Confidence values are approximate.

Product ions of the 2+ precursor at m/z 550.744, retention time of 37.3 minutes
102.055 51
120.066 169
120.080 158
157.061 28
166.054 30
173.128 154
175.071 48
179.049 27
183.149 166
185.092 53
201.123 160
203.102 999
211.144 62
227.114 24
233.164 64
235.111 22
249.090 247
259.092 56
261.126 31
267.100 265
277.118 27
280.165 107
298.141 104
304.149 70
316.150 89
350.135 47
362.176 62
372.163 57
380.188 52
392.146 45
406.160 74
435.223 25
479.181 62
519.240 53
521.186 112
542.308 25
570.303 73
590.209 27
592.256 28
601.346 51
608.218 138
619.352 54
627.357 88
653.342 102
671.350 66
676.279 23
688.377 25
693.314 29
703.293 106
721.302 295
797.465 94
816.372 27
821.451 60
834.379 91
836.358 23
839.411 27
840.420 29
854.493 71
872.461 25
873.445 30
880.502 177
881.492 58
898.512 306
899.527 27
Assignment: LSDFEEIM(ox)T (confidence 0.99)
PTMs: oxidation on M8; Chemical formula: C47H73N9O19S; Theoretical neutral mass: 1099.4743 Da; Explained intensity: 57%; Backbone bonds with an ion: 6 of 8; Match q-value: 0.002; Order not fixed by the main ion series: L1-S2, F4-E5
Peak assignments: 102.055 (y1-H2O) | 120.066 (y1) | 120.080 (Imm-F) | 173.128 (a2) | 201.123 (b2) | 203.102 (y2-CH4SO) | 249.090 (y2-H2O) | 267.100 (y2) | 298.141 (b3-H2O) | 316.150 (b3) | 350.135 (internal-SDF) | 362.176 (y3-H2O) | 380.188 (y3) | 392.146 (internal-DFE) | 406.160 (internal-FEE) | 519.240 (internal-FEEI) | 521.186 (internal-DFEE) | 592.256 (b5) | 703.293 (b6-H2O) | 721.302 (b6) | 816.372 (b7-H2O) | 834.379 (b7)

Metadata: Setup: Orbitrap Fusion ETD, HCD. Sample: chemically synthesised peptides.